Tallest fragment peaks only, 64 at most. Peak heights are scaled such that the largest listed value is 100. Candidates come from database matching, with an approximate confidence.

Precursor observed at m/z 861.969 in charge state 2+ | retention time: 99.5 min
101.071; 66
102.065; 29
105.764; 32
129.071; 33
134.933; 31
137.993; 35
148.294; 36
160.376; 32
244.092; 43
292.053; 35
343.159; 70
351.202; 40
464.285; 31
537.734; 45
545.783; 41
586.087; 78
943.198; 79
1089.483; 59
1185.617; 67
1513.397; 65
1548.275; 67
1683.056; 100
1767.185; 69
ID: VDQLIDELYGILFGK
Probability correct: 0.60
Identified fragments:
  101.071 imm. Q
  343.159 b3
  351.202 y3
  464.285 y4

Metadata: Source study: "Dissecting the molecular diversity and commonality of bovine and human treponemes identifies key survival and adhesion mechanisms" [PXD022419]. Recorded for this sample: material: cell pellet. The sample was digested using trypsin. Run on Q Exactive.